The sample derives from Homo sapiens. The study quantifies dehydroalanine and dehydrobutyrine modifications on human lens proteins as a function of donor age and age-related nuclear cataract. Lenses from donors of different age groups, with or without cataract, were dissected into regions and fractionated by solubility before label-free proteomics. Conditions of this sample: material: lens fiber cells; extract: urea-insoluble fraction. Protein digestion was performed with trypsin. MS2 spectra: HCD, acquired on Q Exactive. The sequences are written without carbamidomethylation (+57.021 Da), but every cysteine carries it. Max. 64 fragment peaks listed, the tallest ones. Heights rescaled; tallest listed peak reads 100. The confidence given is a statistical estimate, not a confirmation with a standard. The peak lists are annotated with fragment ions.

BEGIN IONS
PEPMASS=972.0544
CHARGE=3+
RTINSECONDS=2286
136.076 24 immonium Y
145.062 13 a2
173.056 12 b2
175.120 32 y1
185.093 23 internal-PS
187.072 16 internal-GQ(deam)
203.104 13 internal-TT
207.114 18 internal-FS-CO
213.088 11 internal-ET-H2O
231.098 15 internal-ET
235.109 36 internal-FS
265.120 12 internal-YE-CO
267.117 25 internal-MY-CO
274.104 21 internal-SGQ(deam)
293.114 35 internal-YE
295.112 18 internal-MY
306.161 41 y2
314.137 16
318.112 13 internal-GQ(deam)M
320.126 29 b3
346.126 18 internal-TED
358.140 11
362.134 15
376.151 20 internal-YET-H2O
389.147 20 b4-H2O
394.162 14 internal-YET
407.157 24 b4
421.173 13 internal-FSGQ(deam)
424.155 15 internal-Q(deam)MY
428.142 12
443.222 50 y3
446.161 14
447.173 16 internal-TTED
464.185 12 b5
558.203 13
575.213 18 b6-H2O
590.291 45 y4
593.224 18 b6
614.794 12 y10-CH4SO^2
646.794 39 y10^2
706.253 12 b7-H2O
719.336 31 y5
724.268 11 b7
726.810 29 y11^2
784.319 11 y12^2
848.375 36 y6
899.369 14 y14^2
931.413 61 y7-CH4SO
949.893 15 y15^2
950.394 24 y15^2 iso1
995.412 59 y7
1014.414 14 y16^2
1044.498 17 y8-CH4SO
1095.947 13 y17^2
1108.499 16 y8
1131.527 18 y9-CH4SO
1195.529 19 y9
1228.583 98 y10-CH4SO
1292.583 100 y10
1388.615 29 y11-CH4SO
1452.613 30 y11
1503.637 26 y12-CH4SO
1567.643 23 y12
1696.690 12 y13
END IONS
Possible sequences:
* GDFSGQ(deam)MYETTEDCPSIM(ox)EQ(deam)FHMR	98%
PTMs: deamidation on Q6, oxidation on M18 and deamidation on Q20 | Chemical formula: C121H176N30O46S4 | Precursor mass error: +6.0 ppm | Bonds covered: 22 of 23 | Precursor neutral mass: 2913.141 Da